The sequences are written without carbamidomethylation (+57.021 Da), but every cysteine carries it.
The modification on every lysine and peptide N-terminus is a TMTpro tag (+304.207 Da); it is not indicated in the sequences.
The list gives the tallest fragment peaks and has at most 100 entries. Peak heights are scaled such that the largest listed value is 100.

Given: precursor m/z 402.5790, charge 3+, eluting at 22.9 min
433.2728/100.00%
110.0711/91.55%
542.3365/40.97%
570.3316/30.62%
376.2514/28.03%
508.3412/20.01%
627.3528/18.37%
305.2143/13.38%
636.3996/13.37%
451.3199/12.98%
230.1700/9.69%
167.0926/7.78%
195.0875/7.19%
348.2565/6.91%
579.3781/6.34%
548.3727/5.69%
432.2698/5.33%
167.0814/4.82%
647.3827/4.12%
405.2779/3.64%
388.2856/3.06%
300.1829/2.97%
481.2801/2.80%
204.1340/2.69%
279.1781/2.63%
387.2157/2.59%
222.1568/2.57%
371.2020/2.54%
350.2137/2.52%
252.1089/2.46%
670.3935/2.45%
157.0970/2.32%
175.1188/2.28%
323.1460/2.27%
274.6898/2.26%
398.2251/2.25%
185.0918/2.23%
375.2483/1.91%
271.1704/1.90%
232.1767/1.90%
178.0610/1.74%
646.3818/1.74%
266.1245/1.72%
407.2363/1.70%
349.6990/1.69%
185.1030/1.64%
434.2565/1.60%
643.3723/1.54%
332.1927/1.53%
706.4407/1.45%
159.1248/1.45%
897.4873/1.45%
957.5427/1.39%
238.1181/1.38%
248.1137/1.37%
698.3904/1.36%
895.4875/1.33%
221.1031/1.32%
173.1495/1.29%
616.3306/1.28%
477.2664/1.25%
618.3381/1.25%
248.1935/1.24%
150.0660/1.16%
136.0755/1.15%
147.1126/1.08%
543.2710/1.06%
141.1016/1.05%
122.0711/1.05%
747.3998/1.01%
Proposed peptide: AGHGAGK
ID confidence: almost certain, 99%
Monoisotopic mass: 1204.7174 Da
Protein's organism: Mus musculus
Stretches of unproven order: none
Fragment annotation: 451.3199 -> y1, 508.3412 -> y2, 579.3781 -> y3, 636.3996 -> y4, 376.2514 -> b1, 433.2728 -> b2, 570.3316 -> b3, 627.3528 -> b4, 698.3904 -> b5, 349.6990 -> b5++, 348.2565 -> a1, 405.2779 -> a2, 542.3365 -> a3, 670.3935 -> a5, 167.0926 -> int. GH-CO, 195.0875 -> int. GH, 252.1089 -> int. GHG, 266.1245 -> int. HGA, 323.1460 -> int. GHGA, 110.0711 -> immonium H, 305.2143 -> intact tag

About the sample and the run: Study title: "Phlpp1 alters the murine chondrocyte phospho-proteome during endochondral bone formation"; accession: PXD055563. Sample source (organism): Mus musculus. Sample details: material: chondrocytes; extract: total protein (unenriched); fraction: 07. The sample was digested using trypsin. For these measurements the instrument was Orbitrap Fusion Lumos.